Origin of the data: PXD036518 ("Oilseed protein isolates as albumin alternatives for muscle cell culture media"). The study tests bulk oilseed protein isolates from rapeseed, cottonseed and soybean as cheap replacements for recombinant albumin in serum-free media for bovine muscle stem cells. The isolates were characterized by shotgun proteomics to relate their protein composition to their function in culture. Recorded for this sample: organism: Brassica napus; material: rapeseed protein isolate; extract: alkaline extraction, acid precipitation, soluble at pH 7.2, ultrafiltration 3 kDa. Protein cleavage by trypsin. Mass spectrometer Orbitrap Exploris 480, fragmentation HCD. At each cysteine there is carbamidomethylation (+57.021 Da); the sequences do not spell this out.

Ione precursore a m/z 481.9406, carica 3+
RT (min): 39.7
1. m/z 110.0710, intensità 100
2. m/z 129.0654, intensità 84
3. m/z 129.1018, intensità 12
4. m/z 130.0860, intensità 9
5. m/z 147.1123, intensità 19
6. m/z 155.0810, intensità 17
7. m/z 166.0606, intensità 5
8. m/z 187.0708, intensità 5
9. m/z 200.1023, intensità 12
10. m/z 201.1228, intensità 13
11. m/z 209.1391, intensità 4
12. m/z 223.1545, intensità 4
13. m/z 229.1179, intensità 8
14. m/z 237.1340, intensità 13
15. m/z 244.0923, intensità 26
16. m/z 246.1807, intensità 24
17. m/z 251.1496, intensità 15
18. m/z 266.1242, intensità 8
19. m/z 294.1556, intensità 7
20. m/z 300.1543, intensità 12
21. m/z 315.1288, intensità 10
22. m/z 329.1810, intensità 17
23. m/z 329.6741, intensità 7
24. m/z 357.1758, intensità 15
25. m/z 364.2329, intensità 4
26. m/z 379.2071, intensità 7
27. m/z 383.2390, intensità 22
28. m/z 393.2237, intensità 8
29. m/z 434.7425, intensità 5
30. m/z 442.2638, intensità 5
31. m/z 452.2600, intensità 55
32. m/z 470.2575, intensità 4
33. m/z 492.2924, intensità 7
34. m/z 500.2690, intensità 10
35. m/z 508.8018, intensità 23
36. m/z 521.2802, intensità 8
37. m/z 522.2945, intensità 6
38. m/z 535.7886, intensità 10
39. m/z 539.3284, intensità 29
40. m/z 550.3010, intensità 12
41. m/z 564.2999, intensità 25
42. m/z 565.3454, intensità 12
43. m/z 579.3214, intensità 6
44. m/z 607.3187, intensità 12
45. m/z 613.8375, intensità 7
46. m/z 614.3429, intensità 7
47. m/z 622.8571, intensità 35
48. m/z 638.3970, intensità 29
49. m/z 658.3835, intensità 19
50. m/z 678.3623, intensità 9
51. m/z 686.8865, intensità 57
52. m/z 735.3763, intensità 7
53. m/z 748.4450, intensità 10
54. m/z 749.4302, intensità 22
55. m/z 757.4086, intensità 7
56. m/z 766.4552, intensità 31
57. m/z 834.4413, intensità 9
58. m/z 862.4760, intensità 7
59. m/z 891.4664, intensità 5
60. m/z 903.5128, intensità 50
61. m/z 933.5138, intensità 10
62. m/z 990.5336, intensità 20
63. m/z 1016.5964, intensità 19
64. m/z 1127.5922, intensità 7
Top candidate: AGADILHQVGVHVK (prob. 99%)
PTMs: none; Elemental formula: C64H106N20O18; Theoretical neutral mass: 1442.7994 Da; Mass error: +0.4 ppm; Bonds covered: 12 of 13; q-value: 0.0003; Neutral mass: 1442.800 Da; Residues whose order the peaks leave open: G10-V11
Explained peaks: 110.0710: immonium H; 129.0654: b2+; 129.1018: y1-H2O+; 130.0860: y1-NH3+; 147.1123: y1+; 187.0708: internal-AD; 200.1023: b3+; 201.1228: internal-DI-CO; 209.1391: internal-VH-CO; 223.1545: internal-LH-CO; 229.1179: internal-DI; 237.1340: internal-VH; 244.0923: internal-GAD; 246.1807: y2+; 251.1496: internal-LH; 266.1242: internal-HQ; 294.1556: internal-GVH; 300.1543: internal-ADI; 315.1288: b4+; 357.1758: internal-GADI; 364.2329: internal-ILH; 379.2071: internal-LHQ; 383.2390: y3+; 393.2237: internal-VGVH; 452.2600: y8++; 492.2924: internal-ILHQ; 508.8018: y9++; 539.3284: y5+; 565.3454: y10++; 614.3429: y11-NH3++; 622.8571: y11++; 638.3970: y6+; 686.8865: y13++; 749.4302: y7-NH3+; 766.4552: y7+; 903.5128: y8+; 1016.5964: y9+